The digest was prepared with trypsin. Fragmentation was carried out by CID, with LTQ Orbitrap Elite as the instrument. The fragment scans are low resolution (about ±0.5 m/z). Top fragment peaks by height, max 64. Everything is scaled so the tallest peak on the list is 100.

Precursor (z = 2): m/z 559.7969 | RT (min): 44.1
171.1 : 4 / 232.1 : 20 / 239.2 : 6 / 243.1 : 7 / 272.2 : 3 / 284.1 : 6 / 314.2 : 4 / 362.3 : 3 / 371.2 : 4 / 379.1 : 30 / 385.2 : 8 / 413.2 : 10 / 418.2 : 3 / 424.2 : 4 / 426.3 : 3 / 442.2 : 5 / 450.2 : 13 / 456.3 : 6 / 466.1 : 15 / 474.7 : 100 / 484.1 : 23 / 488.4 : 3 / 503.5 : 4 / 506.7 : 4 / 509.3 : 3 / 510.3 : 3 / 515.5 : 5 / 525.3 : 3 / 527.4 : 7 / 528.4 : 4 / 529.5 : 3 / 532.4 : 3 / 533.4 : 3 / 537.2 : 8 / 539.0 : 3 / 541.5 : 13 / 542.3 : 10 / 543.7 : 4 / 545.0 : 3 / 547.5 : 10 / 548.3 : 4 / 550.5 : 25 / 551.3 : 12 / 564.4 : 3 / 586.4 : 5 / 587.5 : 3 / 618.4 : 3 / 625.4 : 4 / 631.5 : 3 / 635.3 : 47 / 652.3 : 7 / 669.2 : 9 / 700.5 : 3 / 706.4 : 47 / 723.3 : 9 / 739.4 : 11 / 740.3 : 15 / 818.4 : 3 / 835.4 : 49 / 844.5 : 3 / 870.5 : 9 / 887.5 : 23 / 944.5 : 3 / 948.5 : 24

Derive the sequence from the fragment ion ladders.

The neutral mass of the precursor (m/z 559.7969, 2+) is 1117.579 Da.

Starting from water plus a proton (19.018), the y series reads from the C-terminus:
y2 232.1: +213.1 = a gap (could be G + R, or N + V, in either order)
y3 379.1: +147.0 = F
y4 450.2: +71.1 = A
y5 564.4: +114.2 = N
y6 635.3: +70.9 = A
y7 706.4: +71.1 = A
y8 835.4: +129.0 = E
y9 948.5: +113.1 = L/I
Subtract the last y ion from the whole peptide (MH+): 170.1 = a gap (could be A + V, or G + L/I, in either order)

The b-ion series, read from the N-terminus, with a start of 1.007 (one proton):
b2 171.1: +170.1 = a gap (could be A + V, or G + L/I, in either order)
b3 284.1: +113.0 = L/I
b4 413.2: +129.1 = E
b5 484.1: +70.9 = A
b7 669.2: +185.1 = a gap (could be A + N, or G + K/Q, in either order)
b8 740.3: +71.1 = A
b9 887.5: +147.2 = F
b10 944.5: +57.0 = G
How far from the last b ion to MH+ minus water? 156.1 = R

Result: <170.1>LEAANAFGR, incomplete where a mass is shown. Each L may be isoleucine.

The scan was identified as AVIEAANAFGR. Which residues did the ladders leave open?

AV weighs 170.106, for the gap of 170.1.
Peptide mass: 1117.588 Da (calculated).

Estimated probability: 0.90
Peak annotations: b2 = 171.1 | y2 = 232.1 | b3 = 284.1 | y3 = 379.1 | a4 = 385.2 | b4 = 413.2 | y8(2+) = 418.2 | y4 = 450.2 | a5 = 456.3 | y9(2+) = 474.7 | b5 = 484.1 | b6-18 = 537.2 | parent-18(2+) = 550.5 | y5 = 564.4 | y6 = 635.3 | b7-17 = 652.3 | b7 = 669.2 | y7 = 706.4 | b8-17 = 723.3 | b8 = 740.3 | y8-17 = 818.4 | y8 = 835.4 | b9 = 887.5 | b10 = 944.5 | y9 = 948.5